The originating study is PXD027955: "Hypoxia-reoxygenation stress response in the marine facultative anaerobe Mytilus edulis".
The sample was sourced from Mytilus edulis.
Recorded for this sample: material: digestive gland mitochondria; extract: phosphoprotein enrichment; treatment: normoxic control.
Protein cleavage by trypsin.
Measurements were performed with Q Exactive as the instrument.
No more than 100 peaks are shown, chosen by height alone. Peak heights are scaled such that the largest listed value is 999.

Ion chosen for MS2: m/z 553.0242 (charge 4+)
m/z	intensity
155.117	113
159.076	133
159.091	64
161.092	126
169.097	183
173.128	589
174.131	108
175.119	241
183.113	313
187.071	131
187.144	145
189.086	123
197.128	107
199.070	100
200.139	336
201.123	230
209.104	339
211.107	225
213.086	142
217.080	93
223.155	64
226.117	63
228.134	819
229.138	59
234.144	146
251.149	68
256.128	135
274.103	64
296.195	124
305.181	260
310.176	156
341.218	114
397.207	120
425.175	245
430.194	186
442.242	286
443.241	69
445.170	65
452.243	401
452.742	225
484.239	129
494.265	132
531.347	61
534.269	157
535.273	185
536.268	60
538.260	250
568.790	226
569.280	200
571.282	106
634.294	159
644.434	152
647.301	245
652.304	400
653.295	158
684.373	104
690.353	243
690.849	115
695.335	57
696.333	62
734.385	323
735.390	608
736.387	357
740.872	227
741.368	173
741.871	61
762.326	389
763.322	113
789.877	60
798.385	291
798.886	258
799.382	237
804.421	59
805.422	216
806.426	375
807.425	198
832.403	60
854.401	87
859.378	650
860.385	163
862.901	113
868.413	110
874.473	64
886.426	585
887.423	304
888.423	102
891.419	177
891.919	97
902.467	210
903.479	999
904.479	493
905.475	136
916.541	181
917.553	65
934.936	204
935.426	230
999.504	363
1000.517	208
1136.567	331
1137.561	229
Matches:
1) INISGEDTSGVHISDLEHASK	0.99
Mods: none; Formula: C92H149N27O36; Calculated monoisotopic mass: 2208.0659 Da; Error: +0.8 ppm; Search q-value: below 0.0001; From protein: AMP deaminase 2 (MEDL_34808, A0A8S3SWV5); Protein positions: 193-213; Organism: Mytilus edulis
Explained peaks: 234.144: y2 | 305.181: y3 | 442.242: y4 | 571.282: y5 | 684.373: y6 | 886.426: y8 | 999.504: y9 | 1136.567: y10 | 568.790: y10++ | 690.353: y13++ | 740.872: y14++ | 798.385: y15++ | 862.901: y16++ | 891.419: y17++ | 934.936: y18++ | 228.134: b2 | 341.218: b3 | 868.413: y8-H2O | 789.877: y15-NH3++ | 854.401: y16-NH3++ | 211.107: b2-NH3 | 200.139: a2 | 274.103: int(SGE) | 425.175: int(EHAS) | 229.138: b2 M+1 | 690.849: y13++ M+1 | 741.368: y14++ M+1 | 741.871: y14++ M+2 | 798.886: y15++ M+1 | 799.382: y15++ M+2 | 887.423: y8 M+1 | 888.423: y8 M+2 | 891.919: y17++ M+1 | 1137.561: y10 M+1